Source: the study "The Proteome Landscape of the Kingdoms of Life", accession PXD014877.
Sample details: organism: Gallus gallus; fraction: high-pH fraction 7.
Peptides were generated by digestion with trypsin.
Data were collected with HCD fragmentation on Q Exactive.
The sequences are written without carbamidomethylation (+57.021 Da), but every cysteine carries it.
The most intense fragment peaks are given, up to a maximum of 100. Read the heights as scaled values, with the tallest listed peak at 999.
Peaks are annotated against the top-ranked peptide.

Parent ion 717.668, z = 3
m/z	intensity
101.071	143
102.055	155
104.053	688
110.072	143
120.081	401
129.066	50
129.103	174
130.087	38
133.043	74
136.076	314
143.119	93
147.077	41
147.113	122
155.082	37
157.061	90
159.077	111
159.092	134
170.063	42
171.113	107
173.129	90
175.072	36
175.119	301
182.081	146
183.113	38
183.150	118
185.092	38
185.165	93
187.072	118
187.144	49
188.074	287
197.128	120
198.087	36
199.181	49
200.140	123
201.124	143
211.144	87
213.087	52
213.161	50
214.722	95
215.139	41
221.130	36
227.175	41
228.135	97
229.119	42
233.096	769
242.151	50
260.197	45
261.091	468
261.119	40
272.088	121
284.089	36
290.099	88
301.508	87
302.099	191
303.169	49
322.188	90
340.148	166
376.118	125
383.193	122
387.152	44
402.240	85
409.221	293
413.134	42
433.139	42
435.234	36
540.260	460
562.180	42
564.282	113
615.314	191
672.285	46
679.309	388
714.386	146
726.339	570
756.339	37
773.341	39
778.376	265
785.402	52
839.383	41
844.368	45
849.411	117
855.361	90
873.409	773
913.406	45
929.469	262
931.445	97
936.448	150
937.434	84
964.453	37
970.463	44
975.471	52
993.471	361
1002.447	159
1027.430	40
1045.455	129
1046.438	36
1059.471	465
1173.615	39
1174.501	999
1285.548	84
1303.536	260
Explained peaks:
102.055 immonium E
104.053 immonium M
147.077 a2
157.061 b2-H2O
175.072 b2
175.119 y1
272.088 b3-H2O
290.099 b3
383.193 int(DPLG)
387.152 b4
435.234 y3
564.282 y4
615.314 y5-CH4SO
672.285 b7
679.309 y5
773.341 b8
778.376 y6
844.368 b9
849.411 y7
929.469 y9-CH4SO
931.445 y18^2
936.448 y8
993.471 y9
1027.430 b11-H2O
1045.455 b11
1285.548 b14-NH3
Leading candidate: SSDPLGDTASNLGSAVDELM(ox)R [99%]
Mods: oxidation on M20 | Calculated monoisotopic mass: 2149.9797 Da | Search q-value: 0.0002 | Order taken from the database: L5-D7, S10-N11, L19-M20
Likely interfering peptide: MEDGEFWMSFR (2+), giving b2 261.091, y2 322.188, b3 376.118, y3 409.221, b4 433.139, y4 540.260, b5 562.180, y5 726.339, y6 873.409, y7 1002.447, y8 1059.471, y9 1174.501, y10 1303.536